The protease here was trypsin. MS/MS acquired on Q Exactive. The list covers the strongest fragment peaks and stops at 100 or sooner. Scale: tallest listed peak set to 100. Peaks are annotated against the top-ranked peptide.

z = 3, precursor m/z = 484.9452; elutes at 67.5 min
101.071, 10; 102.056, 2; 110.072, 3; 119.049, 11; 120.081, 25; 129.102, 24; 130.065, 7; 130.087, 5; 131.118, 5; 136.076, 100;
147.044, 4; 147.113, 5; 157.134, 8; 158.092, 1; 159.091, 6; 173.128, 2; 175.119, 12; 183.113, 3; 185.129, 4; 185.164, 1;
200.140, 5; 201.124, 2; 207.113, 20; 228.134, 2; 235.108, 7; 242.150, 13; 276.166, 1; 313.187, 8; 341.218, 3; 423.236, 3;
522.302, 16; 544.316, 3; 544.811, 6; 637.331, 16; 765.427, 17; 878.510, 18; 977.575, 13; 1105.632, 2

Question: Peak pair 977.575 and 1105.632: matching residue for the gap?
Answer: The residue matching the gap of 128.057 is glutamine (Q), residue mass 128.059.

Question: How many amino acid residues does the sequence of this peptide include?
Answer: 12 residues in total.

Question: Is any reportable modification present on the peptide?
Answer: No, none.

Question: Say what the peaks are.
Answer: y(1) +R 175.119; y(2) +T 276.166; y(3) +F 423.236; y(4) +V 522.302; y(5) +D 637.331; y(6) +K 765.427; y(7) +I 878.510; y(8) +V 977.575; y(9) +Q 1105.632; b(2) +YA 235.108; y(1)-NH3 158.092; y(9)-H2O^2 544.316; y(9)-NH3^2 544.811; a(2) 207.113; int AL-CO 157.134; int AL 185.129; int QV-CO 200.140; int QV 228.134; int LQ 242.150; int ALQ 313.187; int LQV 341.218; Q immonium 101.071; F immonium 120.081; Y immonium 136.076

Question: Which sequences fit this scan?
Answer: YALQVIKDVFTR
Confidence in the match: 99%

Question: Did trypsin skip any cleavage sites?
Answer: 1 missed, following K7.

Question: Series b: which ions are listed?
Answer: b2.

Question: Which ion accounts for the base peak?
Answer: The peak at m/z 136.076 is assigned to Y immonium, which represents the immonium ion of tyrosine.

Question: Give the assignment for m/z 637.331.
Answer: m/z 637.331 corresponds to y(5), i.e. the last 5 residues (DVFTR), charge 1+.